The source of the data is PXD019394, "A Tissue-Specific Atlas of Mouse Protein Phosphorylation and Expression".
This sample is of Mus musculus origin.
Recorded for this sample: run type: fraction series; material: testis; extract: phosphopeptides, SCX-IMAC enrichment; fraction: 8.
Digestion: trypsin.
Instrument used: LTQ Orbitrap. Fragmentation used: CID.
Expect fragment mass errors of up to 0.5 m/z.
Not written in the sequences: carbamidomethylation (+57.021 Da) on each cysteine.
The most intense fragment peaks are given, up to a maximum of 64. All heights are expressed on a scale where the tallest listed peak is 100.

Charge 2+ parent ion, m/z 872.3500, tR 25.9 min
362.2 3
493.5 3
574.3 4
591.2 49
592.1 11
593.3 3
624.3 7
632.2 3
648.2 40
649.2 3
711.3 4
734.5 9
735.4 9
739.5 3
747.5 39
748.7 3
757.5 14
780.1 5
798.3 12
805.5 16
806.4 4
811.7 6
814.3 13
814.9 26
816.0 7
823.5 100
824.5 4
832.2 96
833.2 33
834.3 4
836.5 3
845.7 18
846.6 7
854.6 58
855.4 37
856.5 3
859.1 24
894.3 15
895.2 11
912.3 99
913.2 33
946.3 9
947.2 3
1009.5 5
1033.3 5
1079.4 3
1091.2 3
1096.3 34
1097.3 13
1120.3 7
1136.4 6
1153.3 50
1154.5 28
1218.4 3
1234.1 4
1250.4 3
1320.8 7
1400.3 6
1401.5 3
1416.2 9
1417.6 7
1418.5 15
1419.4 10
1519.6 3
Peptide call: HSTPSNSSNPSGPPS[Phospho]PN - 0.99
PTMs: phosphorylation on S15
Calculated monoisotopic mass: 1742.6897 Da
Mass error: -2.5 ppm
Bonds covered: 10 of 16
Organism: Mus musculus
Measured neutral mass: 1742.685 Da
Order not fixed by the main ion series: H1-S2, P4-N6, P14-N17
Labelled peaks:
- 591.2: y5+
- 648.2: y6+ +G
- 832.2: y8+ +PS
- 946.3: y9+ +N
- 1033.3: y10+ +S
- 1120.3: y11+ +S
- 1418.5: y14+ +PSN
- 1519.6: y15+ +T
- 624.3: b6+
- 711.3: b7+ +S
- 798.3: b8+ +S
- 912.3: b9+ +N
- 1009.5: b10+ +P
- 1096.3: b11+ +S
- 1153.3: b12+ +G
- 1250.4: b13+ +P
- 814.3: y8-H2O+
- 894.3: b9-H2O+
- 1079.4: b11-NH3+
- 757.5: b16-H3PO4++ or b15++
- 823.5: prec-H3PO4++
- 592.1: y5+ 13C
- 649.2: y6+ 13C
- 833.2: y8+ 13C
- 895.2: b9-H2O+ 13C
- 913.2: b9+ 13C
- 947.2: y9+ 13C
- 1097.3: b11+ 13C
- 1154.5: b12+ 13C
- 1419.4: y14+ 13C